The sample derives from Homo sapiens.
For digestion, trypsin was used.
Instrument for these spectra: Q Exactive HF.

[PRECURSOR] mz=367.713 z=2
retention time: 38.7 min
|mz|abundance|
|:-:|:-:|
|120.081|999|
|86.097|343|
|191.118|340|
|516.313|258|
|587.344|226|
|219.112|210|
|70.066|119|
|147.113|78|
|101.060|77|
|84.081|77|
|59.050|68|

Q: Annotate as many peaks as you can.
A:
y1	147.11
y5	516.31
y6	587.34
b2	219.11
a2	191.12
K-NH3 immonium	84.08
L/I immonium	86.10
F immonium	120.08

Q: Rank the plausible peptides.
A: FAQGALK - good

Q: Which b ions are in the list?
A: b2.

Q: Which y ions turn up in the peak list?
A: y1, y5 and y6.

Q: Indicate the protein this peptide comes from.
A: Gelsolin (GSN, P06396), residues 321 to 327.

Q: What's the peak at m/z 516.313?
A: m/z 516.313 is assigned as y5, that is, the last 5 residues (QGALK), charge 1+.